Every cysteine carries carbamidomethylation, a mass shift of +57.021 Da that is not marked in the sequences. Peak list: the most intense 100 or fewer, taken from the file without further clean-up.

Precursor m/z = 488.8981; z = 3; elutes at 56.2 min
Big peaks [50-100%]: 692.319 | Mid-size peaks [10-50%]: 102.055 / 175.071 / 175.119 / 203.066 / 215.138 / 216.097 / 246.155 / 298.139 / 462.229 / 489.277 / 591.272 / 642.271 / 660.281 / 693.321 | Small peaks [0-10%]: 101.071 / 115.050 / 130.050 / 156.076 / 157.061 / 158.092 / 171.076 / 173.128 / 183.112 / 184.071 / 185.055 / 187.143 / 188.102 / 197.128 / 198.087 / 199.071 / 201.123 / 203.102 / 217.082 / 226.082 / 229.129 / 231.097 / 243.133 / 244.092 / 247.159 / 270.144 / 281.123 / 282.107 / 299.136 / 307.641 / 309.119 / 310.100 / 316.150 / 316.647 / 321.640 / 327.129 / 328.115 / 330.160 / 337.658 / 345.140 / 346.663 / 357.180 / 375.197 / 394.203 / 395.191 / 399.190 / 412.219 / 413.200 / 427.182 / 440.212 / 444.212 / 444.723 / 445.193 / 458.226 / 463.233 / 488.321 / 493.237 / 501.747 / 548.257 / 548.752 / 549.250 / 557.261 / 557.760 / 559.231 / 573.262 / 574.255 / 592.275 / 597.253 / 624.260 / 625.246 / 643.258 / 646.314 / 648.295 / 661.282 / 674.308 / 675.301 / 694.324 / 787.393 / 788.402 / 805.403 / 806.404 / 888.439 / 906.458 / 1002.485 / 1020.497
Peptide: DSLENTLTESEAR - 0.99
Precursor error: -1.0 ppm; Share of listed intensity explained: 82%; Bonds covered: 11 of 12
Annotated peaks:
102.055 → imm. E
158.092 → y1-NH3
173.128 → internal-SL-CO
175.071 → a2
175.119 → y1
183.112 → internal-SL-H2O
185.055 → b2-H2O
187.143 → internal-TL-CO
188.102 → y3^2+
197.128 → internal-TL-H2O
198.087 → internal-NT-H2O
199.071 → internal-ES-H2O
201.123 → internal-SL
203.066 → b2
203.102 → internal-TE-CO
215.138 → internal-TL
216.097 → internal-NT
217.082 → internal-ES
226.082 → internal-EN-H2O
229.129 → y2-NH3
231.097 → internal-TE
243.133 → internal-LE
244.092 → internal-EN
246.155 → y2
247.159 → y2 M+1
298.139 → b3-H2O
316.150 → b3
327.129 → internal-ENT-H2O
337.658 → y6-H2O^2+
345.140 → internal-ENT
346.663 → y6^2+
375.197 → y3
394.203 → y7-H2O^2+
427.182 → b4-H2O
444.723 → y8-H2O^2+
445.193 → b4
458.226 → internal-LENT
462.229 → y4
463.233 → y4 M+1
501.747 → y9-H2O^2+
559.231 → b5
573.262 → y5-H2O
591.272 → y5
592.275 → y5 M+1
642.271 → b6-H2O
643.258 → b6-NH3
660.281 → b6
661.282 → b6 M+1
674.308 → y6-H2O
692.319 → y6
693.321 → y6 M+1
694.324 → y6 M+2
787.393 → y7-H2O
788.402 → y7-H2O M+1
805.403 → y7
806.404 → y7 M+1
888.439 → y8-H2O
906.458 → y8
1002.485 → y9-H2O
1020.497 → y9

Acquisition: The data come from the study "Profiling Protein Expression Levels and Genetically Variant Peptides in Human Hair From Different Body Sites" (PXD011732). Species of origin: Homo sapiens. The protease here was trypsin. Acquisition details: instrument Q Exactive, fragmentation HCD.